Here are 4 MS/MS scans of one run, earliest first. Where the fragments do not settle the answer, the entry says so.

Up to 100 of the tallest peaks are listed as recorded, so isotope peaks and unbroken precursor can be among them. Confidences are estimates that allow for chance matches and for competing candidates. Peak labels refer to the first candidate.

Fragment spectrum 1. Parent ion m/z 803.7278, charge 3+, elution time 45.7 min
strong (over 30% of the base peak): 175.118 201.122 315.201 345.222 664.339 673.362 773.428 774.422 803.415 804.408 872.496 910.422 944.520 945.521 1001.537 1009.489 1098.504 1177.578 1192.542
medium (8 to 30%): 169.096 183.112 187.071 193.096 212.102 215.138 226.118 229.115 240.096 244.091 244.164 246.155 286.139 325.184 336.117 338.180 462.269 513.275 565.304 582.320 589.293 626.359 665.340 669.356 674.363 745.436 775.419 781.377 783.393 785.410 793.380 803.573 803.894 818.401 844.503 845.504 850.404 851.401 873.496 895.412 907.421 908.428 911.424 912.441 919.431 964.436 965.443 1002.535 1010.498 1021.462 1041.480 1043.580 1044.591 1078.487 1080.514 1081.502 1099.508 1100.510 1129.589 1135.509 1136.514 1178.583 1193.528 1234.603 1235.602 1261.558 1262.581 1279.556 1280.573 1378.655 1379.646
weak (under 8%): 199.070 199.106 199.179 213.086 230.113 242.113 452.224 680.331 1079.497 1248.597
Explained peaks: 175.118 (y1), 664.339 (y6), 773.428 (b6), 872.496 (b7), 1001.537 (b8), 345.222 (y3), 907.421 (y9), 1279.556 (y15), 626.359 (b5), 844.503 (a7), 1078.487 (y12), 1135.509 (y13), 873.496 (b7 iso1), 850.404 (y8), 964.436 (y10), 565.304 (b9++), 965.443 (y10 iso1), 1002.535 (b8 iso1), 665.340 (y6 iso1), 1021.462 (y11), 244.091 (internal GGE), 513.275 (b4), 1136.514 (y13 iso1), 246.155 (y2), 286.139 (internal DVA), 1261.558 (y15-H2O), 851.401 (y8 iso1), 793.380 (y7), 745.436 (a6), 908.428 (y9 iso1), 845.504 (a7 iso1), 1129.589 (b9), 1079.497 (y12 iso1)
Match: LRNELFVEQSGGGGGGGEGFDVAR at M+1
Confidence in the match: secure, 99%
Lower-ranked matches: none
Intensity explained: 32% | Bonds covered: 17 of 23 | Residues whose order the peaks leave open: L1-E4, S10-G11, G19-D21

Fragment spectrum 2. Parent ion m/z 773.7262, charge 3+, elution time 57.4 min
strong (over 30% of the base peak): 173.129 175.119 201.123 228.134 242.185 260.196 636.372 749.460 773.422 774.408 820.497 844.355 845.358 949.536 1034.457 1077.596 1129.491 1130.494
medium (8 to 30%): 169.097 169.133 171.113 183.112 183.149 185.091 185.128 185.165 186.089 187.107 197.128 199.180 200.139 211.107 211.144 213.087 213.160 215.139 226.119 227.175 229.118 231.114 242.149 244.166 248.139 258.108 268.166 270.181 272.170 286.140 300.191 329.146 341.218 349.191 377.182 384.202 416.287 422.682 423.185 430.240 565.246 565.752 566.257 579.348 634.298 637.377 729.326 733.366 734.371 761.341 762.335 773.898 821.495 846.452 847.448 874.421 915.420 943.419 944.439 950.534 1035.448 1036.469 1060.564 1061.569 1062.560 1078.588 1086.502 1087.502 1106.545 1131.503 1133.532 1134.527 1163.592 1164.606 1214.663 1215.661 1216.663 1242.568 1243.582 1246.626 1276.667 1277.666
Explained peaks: 1129.491 (b12), 844.355 (b9), 636.372 (y6), 1130.494 (b12 iso1), 260.196 (y2), 242.185 (y2-H2O), 845.358 (b9 iso1), 820.497 (y8), 1077.596 (y10), 749.460 (y7), 949.536 (y9), 416.287 (y4), 943.419 (b10), 242.149 (internal AIG), 637.377 (y6 iso1), 565.246 (b12++), 579.348 (y5), 270.181 (internal GVI), 384.202 (b3), 1060.564 (y10-NH3), 1242.568 (b13), 1131.503 (b12 iso2), 377.182 (internal GYGV), 821.495 (y8 iso1), 950.534 (y9 iso1), 1061.569 (y10-NH3 iso1), 729.326 (b8), 329.146 (internal QEA), 566.257 (b12++ iso2), 565.752 (b12++ iso1), 286.140 (internal DVA), 422.682 (b9++)
Match: VFHGGSGSDVADIQEAIGYGVIK
Confidence in the match: secure, 99%
Lower-ranked matches: none
Precursor mass error: +1.1 ppm | Intensity explained: 40% | Bonds covered: 13 of 22 | Cleavage: one end was not made by the enzyme | Residues whose order the peaks leave open: V1-H3, G4-S8, A11-D12, G20-V21, I22-K23

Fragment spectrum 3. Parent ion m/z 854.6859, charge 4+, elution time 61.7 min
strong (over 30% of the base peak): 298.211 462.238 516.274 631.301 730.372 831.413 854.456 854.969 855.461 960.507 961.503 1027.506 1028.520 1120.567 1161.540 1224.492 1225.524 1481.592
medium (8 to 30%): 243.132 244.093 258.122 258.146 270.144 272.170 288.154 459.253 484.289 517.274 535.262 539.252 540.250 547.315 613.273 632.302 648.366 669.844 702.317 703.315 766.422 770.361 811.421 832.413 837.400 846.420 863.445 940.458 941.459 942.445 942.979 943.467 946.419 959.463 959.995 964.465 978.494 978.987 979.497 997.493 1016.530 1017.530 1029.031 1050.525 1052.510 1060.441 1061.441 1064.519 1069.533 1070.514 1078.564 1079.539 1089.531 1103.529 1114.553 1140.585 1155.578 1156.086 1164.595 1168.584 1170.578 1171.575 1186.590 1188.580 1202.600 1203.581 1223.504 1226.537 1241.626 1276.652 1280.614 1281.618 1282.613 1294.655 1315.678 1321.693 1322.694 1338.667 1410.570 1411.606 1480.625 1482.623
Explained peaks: 516.274 (y5), 631.301 (y6), 831.413 (y8), 730.372 (y7), 1156.086 (b22-NH3++), 959.463 (y9), 832.413 (y8 iso1), 942.445 (y9-NH3), 632.302 (y6 iso1), 1069.533 (y10-H2O), 1202.600 (b11), 1170.578 (y11-H2O), 1017.530 (b9 iso1), 1188.580 (y11), 978.494 (b18++), 517.274 (y5 iso1), 1155.578 (b22-H2O++), 1078.564 (b20++), 1070.514 (y10-NH3), 1315.678 (b12), 1241.626 (y12-H2O), 1171.575 (y11-H2O iso1), 535.262 (y10-H2O++), 1050.525 (y20++), 459.253 (y4), 1164.595 (b22++), 942.979 (b17++), 1016.530 (b9), 258.146 (y2-NH3)
Match: VINDEFGLKEGLMTTVHAVTATQQTVDGPSQK at M+1
Confidence in the match: probable, 90%
Lower-ranked matches: none
Intensity explained: 27% | Bonds covered: 14 of 31 | Residues whose order the peaks leave open: V1-K9, E10-G11, M13-H17, V19-T20, P29-K32

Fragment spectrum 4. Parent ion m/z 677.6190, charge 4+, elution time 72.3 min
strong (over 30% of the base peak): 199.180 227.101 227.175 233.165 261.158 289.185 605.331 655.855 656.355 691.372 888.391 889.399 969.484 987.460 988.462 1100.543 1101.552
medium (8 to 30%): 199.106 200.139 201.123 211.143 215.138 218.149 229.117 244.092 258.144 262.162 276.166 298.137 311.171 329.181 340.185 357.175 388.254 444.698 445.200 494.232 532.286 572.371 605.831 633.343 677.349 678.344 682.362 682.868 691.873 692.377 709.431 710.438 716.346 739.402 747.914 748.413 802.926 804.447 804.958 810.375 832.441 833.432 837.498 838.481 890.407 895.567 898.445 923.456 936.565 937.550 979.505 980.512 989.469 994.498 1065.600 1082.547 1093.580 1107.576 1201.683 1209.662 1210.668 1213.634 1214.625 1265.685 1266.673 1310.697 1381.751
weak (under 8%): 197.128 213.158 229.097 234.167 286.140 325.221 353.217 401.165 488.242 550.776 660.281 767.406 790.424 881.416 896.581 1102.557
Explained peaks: 987.460 (b8), 888.391 (b7), 1100.543 (b9), 988.462 (b8 iso1), 691.372 (y14++), 199.180 (internal II-CO), 655.855 (y13++), 289.185 (y3), 227.175 (internal II), 605.331 (y12++), 1101.552 (b9 iso1), 889.399 (b7 iso1), 656.355 (y13++ iso1), 691.873 (y14++ iso1), 218.149 (y2), 709.431 (y7), 747.914 (y15++), 837.498 (y8), 494.232 (b8++), 444.698 (b7++), 936.565 (y9), 748.413 (y15++ iso1), 1213.634 (b10), 1209.662 (y12), 201.123 (y2-NH3), 989.469 (b8 iso2), 682.362 (y14-H2O++), 572.371 (y6), 605.831 (y12++ iso1), 692.377 (y14++ iso2), 388.254 (y4), 229.117 (internal LD), 890.407 (b7 iso2), 1381.751 (y14), 682.868 (y14-H2O++ iso1), 739.402 (y15-NH3++), 200.139 (y2-H2O), 445.200 (b7++ iso1), 1210.668 (y12 iso1), 1065.600 (y10), 710.438 (y7 iso1), 1310.697 (y13), 258.144 (b2), 804.447 (y16++), 357.175 (internal EVQ), 660.281 (b5), 550.776 (b9++), 1102.557 (b9 iso2), 401.165 (internal D[+57.0215]LD), 286.140 (internal D[+57.0215]L), 213.158 (internal VI)
Match: KETED[+57.0215]LDVIIIATGSEVQHALVAAK
Confidence in the match: outside chance, 30%
Lower-ranked matches: KETEDLD[+57.0215]VIIIATGSEVQHALVAAK (outside chance, 25%); KETE[+57.0215]DLDVIIIATGSEVQHALVAAK (outside chance, 15%)
The site of the modification is ambiguous.

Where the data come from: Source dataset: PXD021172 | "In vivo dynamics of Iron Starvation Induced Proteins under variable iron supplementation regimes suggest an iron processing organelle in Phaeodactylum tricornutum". Organism(s): Phaeodactylum tricornutum. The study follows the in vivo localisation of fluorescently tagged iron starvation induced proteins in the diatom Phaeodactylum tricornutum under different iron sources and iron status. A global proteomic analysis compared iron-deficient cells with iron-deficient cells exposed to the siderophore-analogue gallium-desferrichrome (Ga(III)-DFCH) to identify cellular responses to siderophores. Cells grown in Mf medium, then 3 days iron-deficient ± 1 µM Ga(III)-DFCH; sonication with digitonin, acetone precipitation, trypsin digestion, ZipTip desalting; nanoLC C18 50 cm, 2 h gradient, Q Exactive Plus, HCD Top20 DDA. Sample conditions: material: cells. The protease used was trypsin. Source instrument: Q Exactive Plus.